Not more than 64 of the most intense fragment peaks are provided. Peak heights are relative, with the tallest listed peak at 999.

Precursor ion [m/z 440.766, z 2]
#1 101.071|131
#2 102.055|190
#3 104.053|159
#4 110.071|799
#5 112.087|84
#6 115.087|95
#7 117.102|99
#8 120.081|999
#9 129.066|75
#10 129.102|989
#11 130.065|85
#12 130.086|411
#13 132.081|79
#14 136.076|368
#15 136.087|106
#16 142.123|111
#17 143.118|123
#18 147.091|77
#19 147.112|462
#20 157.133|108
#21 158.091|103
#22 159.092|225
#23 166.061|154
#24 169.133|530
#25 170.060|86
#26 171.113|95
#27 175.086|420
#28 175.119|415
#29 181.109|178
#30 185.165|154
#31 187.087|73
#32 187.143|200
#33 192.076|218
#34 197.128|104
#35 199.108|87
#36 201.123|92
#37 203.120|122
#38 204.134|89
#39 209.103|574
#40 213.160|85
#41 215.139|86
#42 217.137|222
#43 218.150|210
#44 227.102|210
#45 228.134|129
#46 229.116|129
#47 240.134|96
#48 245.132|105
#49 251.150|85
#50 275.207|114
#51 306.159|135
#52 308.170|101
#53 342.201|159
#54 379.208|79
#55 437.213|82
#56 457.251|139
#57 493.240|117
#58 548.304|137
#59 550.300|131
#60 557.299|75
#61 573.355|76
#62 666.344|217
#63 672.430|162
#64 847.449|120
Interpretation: VHAELLAK
Reliability: 95%
Modified residues: none
Theoretical neutral mass: 879.5178 Da
Residues whose order the peaks leave open: V1-A3
Interpreted peaks: 129.102: y1-H2O; 110.071: immonium H; 147.112: y1; 130.086: y1-NH3; 218.150: y2; 102.055: immonium E; 550.300: b5; 308.170: b3; 201.123: y2-NH3; 437.213: b4; 573.355: y5

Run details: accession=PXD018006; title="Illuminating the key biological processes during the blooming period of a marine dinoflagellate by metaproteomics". This sample is of Prorocentrum donghaiense origin. The enzyme used for digestion was trypsin. Fragmentation: HCD; instrument: Q Exactive HF.